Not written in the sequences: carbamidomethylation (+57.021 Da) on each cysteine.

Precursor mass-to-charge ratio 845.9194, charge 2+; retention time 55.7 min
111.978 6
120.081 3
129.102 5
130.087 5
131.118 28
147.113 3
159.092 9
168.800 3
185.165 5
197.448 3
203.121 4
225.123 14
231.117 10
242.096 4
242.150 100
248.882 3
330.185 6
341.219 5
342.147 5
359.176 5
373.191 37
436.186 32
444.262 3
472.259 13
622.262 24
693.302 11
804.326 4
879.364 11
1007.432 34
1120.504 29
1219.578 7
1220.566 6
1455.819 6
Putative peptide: LQMVVLGAGEAWCEK [0.99]
Calculated mass: 1689.8218 Da
Precursor error: +1.4 ppm
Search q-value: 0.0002
From protein: Glycogen synthase (glgA, S6A4N1)
Residues: 332-346
Observed mass: 1689.824 Da
Stretches of unproven order: L1-Q2, G7-A8, G9-E10, C13-E14
Peak identities: 129.102 -> y1-H2O | 130.087 -> y1-NH3 | 147.113 -> y1 | 159.092 -> Imm-W | 203.121 -> internal-MV-CO | 225.123 -> b2-NH3 | 231.117 -> internal-MV | 242.150 -> b2 | 330.185 -> internal-MVV | 341.219 -> internal-VLGA | 359.176 -> internal-QMV | 373.191 -> b3 | 436.186 -> y3 | 444.262 -> a4 | 472.259 -> b4 | 622.262 -> y4 | 693.302 -> y5 | 879.364 -> y7 | 1007.432 -> y9 | 1120.504 -> y10 | 1219.578 -> y11

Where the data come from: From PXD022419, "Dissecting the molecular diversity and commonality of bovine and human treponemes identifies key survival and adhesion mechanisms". Conditions of this sample: organism: Treponema pedis; material: cell pellet. The digest was prepared with trypsin. Instrument used: Q Exactive.